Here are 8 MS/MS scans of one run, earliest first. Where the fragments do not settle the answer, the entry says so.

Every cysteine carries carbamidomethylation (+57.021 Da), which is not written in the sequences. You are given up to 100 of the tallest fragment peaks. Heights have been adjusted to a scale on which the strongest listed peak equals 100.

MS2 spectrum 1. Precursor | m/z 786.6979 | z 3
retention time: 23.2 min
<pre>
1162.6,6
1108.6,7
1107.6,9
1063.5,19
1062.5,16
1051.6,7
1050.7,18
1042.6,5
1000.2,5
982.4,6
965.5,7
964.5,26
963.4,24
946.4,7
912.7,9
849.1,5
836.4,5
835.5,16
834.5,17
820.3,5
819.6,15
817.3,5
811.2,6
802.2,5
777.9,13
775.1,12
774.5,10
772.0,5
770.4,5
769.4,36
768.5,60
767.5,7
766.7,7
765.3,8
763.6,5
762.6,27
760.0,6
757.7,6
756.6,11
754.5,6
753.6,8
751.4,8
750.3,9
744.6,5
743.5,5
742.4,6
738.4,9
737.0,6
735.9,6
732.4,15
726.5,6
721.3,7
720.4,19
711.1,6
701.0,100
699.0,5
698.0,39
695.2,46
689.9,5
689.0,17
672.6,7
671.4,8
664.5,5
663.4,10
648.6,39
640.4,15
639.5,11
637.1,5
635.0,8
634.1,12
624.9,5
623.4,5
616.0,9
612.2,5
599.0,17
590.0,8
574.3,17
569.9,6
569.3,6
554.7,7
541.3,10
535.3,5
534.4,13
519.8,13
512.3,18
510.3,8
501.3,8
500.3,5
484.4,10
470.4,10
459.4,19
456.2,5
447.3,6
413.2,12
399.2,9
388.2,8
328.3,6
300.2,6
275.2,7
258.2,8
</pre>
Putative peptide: CPHTRDSTIQVVEN(+0.98)GESSQGR (fair, 75%)
Peaks accounted for: {"258.2": "b2+", "447.3": "y4+", "534.4": "y5+", "535.3": "y5+ M+1", "599.0": "b10++", "639.5": "b11-H2O++", "648.6": "b11++", "663.4": "y6+", "664.5": "y6+ M+1", "689.0": "b12-H2O++", "695.2": "y19-H2O+++", "698.0": "b12++", "701.0": "y19+++", "720.4": "y7+", "721.3": "y7+ M+1", "750.3": "b6-NH3+", "762.6": "b13++", "946.4": "y9-H2O+", "964.5": "y9+", "965.5": "y9+ M+1", "1063.5": "y10+", "1162.6": "y11+"}

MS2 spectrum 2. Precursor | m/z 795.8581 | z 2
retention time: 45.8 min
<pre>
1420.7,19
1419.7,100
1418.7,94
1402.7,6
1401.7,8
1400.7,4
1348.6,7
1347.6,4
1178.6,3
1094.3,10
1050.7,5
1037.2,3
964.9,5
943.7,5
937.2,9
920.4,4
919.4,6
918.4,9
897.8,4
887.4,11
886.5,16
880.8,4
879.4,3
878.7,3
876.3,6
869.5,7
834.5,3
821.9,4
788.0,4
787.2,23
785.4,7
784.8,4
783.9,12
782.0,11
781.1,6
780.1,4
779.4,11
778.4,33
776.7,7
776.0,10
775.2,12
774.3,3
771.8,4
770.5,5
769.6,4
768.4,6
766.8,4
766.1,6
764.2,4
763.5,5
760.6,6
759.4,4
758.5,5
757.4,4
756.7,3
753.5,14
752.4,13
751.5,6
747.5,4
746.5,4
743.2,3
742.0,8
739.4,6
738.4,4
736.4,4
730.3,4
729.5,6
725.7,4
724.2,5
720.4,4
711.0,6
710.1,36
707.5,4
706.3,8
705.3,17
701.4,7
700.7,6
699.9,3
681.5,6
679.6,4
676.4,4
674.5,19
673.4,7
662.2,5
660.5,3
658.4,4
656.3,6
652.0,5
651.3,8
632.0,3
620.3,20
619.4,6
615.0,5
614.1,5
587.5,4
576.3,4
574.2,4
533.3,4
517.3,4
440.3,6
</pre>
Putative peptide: NVSTGDVNVEM(+15.99)NAAPG (good, 90%)
Mods: oxidation on M11; Chemical formula: C63H103N19O27S; Source protein: Keratin, type I cytoskeletal 10 (KRT10, P13645); Cleavage: one end was not made by the enzyme
Peaks accounted for: {"574.2": "b6+", "576.3": "y6+", "656.3": "b7-NH3+", "673.4": "b7+", "705.3": "y7+", "706.3": "y7+ M+1", "886.5": "b9+", "887.4": "b9+ M+1", "918.4": "y9+", "919.4": "y9+ M+1", "1347.6": "b13+", "1400.7": "b14-H2O+", "1401.7": "b14-NH3+", "1402.7": "b14-NH3+ M+1", "1418.7": "b14+", "1419.7": "b14+ M+1"}

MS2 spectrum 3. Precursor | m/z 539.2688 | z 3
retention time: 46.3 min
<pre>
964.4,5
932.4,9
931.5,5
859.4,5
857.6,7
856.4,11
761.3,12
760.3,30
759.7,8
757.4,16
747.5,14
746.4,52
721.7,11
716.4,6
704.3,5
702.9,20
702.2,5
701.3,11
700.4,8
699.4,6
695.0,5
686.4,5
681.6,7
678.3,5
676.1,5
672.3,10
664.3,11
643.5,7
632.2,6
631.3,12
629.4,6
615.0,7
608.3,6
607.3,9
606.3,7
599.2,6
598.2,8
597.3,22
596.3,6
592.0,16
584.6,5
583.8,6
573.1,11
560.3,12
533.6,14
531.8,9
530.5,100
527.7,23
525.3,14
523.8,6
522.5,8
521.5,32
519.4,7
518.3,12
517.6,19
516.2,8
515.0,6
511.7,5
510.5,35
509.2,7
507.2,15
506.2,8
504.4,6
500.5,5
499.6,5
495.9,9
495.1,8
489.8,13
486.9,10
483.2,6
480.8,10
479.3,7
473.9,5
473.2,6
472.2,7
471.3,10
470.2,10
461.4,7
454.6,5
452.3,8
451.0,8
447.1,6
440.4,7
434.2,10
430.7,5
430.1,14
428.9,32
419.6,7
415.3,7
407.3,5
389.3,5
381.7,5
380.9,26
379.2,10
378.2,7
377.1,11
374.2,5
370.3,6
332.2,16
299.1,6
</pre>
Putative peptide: LRAEDTAVYYCVR (firm, 99%)
Mods: only the fixed ones; Chemical formula: C70H110N20O22S; Source protein: Probable non-functional immunoglobulin heavy variable 3-35 (IGHV3-35, A0A0C4DH35); Cleavage: one end was not made by the enzyme
Peaks accounted for: {"379.2": "b7++", "380.9": "y5++", "428.9": "b8++", "434.2": "y3+", "452.3": "b4-H2O+", "470.2": "b4+", "510.5": "b9++", "533.6": "precursor-H2O+++", "592.0": "b10++", "597.3": "y4+", "598.2": "y4+ M+1", "686.4": "b6+", "721.7": "b12++", "757.4": "b7+", "760.3": "y5+", "761.3": "y5+ M+1", "856.4": "b8+", "857.6": "b8+ M+1", "859.4": "y6+"}

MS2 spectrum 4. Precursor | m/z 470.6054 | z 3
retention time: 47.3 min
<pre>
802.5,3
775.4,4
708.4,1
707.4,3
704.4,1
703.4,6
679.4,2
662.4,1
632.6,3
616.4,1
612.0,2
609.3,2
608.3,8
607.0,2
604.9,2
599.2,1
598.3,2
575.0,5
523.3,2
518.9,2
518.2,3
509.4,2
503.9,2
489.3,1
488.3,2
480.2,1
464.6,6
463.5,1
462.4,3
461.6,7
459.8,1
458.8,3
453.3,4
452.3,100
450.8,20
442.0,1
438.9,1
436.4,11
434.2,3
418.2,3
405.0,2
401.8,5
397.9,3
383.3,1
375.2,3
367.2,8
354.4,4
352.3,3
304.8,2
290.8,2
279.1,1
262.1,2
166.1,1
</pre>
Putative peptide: KGPEPVVSQIIDK (firm, 99%)
Mods: none; Chemical formula: C63H108N16O20; Source protein: Glypican-3 (GPC3, P51654); Cleavage: one end was not made by the enzyme
Peaks accounted for: {"262.1": "y2+", "352.3": "y6++", "354.4": "b7++", "375.2": "y3+", "397.9": "b8++", "401.8": "y7++", "450.8": "y8++", "488.3": "y4+", "518.2": "b10++", "575.0": "b11++", "608.3": "b6+", "609.3": "b6+ M+1", "703.4": "y6+", "704.4": "y6+ M+1", "707.4": "b7+", "708.4": "b7+ M+1", "802.5": "y7+"}

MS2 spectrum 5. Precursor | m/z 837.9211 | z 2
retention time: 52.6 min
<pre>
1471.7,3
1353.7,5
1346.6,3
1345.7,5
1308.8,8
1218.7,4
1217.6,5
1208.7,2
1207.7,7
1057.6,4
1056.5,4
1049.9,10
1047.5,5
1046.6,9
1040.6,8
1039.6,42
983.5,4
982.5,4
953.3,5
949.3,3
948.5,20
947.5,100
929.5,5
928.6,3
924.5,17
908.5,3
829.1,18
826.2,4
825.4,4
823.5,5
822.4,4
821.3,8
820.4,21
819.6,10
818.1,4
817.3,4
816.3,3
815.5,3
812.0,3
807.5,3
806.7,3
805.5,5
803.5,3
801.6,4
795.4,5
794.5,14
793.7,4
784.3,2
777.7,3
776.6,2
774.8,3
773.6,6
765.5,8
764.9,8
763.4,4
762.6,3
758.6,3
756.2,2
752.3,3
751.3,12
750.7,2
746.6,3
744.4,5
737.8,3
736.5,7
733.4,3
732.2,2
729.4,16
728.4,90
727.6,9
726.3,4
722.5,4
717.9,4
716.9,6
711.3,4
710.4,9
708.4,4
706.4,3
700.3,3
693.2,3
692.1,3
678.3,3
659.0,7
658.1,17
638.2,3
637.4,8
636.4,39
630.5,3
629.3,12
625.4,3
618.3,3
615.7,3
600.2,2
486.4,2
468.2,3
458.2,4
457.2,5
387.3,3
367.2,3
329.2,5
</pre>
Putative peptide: IEGSNKVPVDPATYGQ (firm, 99%)
Mods: none; Chemical formula: C73H115N19O26; Source protein: Gelsolin (GSN, P06396); Cleavage: one end was not made by the enzyme
Peaks accounted for: {"367.2": "y3+", "387.3": "b4+", "468.2": "y4+", "618.3": "y6-H2O+", "629.3": "b6+", "630.5": "b6+ M+1", "636.4": "y6+", "637.4": "y6+ M+1", "710.4": "b7-H2O+", "727.6": "b14-H2O++", "728.4": "b7+", "729.4": "b7+ M+1", "733.4": "y7-H2O+", "751.3": "y7+", "752.3": "y7+ M+1", "764.9": "b15++", "829.1": "precursor-H2O++", "924.5": "b9+", "929.5": "y9-H2O+", "947.5": "y9+", "948.5": "y9+ M+1", "1039.6": "b10+", "1040.6": "b10+ M+1", "1046.6": "y10+", "1047.5": "y10+ M+1", "1207.7": "b12+", "1208.7": "b12+ M+1", "1308.8": "b13+", "1471.7": "b14+"}

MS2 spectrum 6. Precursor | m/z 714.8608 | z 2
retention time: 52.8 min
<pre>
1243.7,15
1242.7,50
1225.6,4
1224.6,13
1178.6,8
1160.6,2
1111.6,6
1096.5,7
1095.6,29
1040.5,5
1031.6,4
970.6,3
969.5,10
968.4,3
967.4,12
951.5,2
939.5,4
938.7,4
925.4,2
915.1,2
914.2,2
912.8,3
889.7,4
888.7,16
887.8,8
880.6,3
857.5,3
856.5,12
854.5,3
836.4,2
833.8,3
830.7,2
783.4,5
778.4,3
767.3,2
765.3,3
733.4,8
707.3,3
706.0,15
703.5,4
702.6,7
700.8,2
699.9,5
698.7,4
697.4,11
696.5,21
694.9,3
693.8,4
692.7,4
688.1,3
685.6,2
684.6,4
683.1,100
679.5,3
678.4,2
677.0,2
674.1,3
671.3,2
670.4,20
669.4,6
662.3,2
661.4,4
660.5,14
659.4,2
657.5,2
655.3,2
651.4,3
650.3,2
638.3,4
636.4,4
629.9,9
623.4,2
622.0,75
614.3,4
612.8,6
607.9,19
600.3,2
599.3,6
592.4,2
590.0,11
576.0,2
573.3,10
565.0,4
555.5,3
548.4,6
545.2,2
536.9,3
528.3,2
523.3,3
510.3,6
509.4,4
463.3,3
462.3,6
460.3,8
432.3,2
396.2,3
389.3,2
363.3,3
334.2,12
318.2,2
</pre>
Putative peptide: GLM(+15.99)AALCPHKFPA (firm, 99%)
Mods: oxidation on M3; Chemical formula: C64H101N17O16S2; Source protein: Monocyte differentiation antigen CD14 (CD14, P08571); Cleavage: one end was not made by the enzyme
Peaks accounted for: {"318.2": "b3+", "334.2": "y3+", "389.3": "b4+", "432.3": "a5+", "460.3": "b5+", "462.3": "y4+", "573.3": "b6+", "599.3": "y5+", "600.3": "y5+ M+1", "622.0": "b11++", "629.9": "y11++", "670.4": "b12++", "696.5": "y6+", "697.4": "y6+ M+1", "706.0": "precursor-H2O++", "733.4": "b7+", "856.5": "y7+", "857.5": "y7+ M+1", "967.4": "b9+", "968.4": "b9+ M+1", "969.5": "y8+", "970.6": "y8+ M+1", "1040.5": "y9+", "1095.6": "b10+", "1096.5": "b10+ M+1", "1111.6": "y10+", "1224.6": "b11-H2O+", "1242.7": "b11+", "1243.7": "b11+ M+1"}

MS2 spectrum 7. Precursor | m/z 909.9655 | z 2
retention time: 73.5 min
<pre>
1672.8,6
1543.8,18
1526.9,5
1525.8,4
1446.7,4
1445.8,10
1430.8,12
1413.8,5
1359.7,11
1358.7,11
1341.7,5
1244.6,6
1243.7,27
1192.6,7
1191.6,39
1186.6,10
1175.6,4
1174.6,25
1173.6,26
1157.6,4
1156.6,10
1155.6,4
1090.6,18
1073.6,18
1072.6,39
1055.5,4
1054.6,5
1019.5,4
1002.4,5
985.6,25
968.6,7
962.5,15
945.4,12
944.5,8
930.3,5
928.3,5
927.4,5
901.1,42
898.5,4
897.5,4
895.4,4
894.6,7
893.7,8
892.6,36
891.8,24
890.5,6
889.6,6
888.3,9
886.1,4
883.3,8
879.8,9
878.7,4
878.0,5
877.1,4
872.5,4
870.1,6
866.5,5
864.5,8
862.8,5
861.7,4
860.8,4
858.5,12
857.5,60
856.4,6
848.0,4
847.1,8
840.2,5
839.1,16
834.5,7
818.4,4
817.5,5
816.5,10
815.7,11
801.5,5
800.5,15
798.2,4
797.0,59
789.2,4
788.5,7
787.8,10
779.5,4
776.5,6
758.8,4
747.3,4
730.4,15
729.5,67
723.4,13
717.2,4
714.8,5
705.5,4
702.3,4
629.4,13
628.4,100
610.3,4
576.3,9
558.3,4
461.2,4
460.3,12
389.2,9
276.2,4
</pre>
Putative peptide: LLFSDGNSQGATPAAIEK (firm, 99%)
Mods: none; Chemical formula: C79H127N21O28; Source protein: Collagen alpha-1(VI) chain (COL6A1, P12109); Cleavage: one end was not made by the enzyme
Peaks accounted for: {"276.2": "y2+", "389.2": "y3+", "460.3": "y4+", "558.3": "b5-H2O+", "576.3": "b5+", "610.3": "y6-H2O+", "628.4": "y6+", "629.4": "y6+ M+1", "723.4": "y15++", "729.5": "y7+", "747.3": "b7+", "797.0": "y16++", "800.5": "y8+", "801.5": "y8+ M+1", "834.5": "b8+", "857.5": "y9+", "858.5": "y9+ M+1", "901.1": "precursor-H2O++", "944.5": "b9-H2O+", "945.4": "b9-NH3+", "962.5": "b9+", "968.6": "y10-NH3+", "985.6": "y10+", "1002.4": "b10-NH3+", "1019.5": "b10+", "1054.6": "y11-H2O+", "1072.6": "y11+", "1090.6": "b11+", "1173.6": "b12-H2O+", "1186.6": "y12+", "1191.6": "b12+", "1192.6": "b12+ M+1", "1243.7": "y13+", "1244.6": "y13+ M+1", "1358.7": "y14+", "1413.8": "b15-NH3+", "1430.8": "b15+", "1445.8": "y15+", "1446.7": "y15+ M+1", "1525.8": "b16-H2O+", "1526.9": "b16-NH3+", "1543.8": "b16+", "1672.8": "b17+"}

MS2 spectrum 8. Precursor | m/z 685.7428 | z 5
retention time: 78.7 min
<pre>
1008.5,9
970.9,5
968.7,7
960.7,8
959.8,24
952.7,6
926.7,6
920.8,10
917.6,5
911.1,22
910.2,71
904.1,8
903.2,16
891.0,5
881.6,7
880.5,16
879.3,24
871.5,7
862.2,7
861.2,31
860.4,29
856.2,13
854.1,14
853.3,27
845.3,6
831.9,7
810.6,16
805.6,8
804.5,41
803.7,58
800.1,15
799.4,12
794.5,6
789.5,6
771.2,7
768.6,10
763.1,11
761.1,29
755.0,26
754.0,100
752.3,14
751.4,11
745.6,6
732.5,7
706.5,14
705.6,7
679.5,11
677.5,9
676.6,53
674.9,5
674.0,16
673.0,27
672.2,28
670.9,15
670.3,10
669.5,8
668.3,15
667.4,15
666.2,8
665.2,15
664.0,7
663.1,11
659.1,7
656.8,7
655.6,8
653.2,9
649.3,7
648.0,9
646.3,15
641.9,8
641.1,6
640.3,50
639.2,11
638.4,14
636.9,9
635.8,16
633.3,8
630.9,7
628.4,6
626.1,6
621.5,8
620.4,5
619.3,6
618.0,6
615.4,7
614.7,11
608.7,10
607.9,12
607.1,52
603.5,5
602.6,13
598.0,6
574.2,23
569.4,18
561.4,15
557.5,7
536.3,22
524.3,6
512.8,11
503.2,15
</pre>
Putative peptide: SVHWYQQKPGQ(+0.98)APVLVVYDDSDRPSGIPER (speculative, 30%); else SVHWYQ(+0.98)QKPGQAPVLVVYDDSDRPSGIPER (speculative, 30%); else SVHWYQQ(+0.98)KPGQAPVLVVYDDSDRPSGIPER (speculative, 30%)
Source protein: Immunoglobulin lambda variable 3-21 (IGLV3-21, P80748)
Peaks accounted for under the best match: {"607.1": "b16+++", "640.3": "b17+++", "861.2": "b15++", "910.2": "b16++", "959.8": "b17++"}

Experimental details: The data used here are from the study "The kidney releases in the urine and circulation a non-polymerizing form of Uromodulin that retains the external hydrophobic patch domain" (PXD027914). Derived from Homo sapiens. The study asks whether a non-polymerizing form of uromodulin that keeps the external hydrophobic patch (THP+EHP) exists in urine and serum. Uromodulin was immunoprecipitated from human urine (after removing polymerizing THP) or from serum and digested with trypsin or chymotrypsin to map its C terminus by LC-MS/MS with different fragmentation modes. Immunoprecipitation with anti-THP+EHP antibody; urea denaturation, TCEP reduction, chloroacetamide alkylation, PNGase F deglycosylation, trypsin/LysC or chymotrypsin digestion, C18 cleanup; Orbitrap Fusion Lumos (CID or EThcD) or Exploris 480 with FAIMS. Sample details: method: Orbitrap Fusion Lumos, trypsin digest, CID. Digestion was done with trypsin. Ions fragmented via CID. MS2 resolution: low (0.5 m/z tolerance).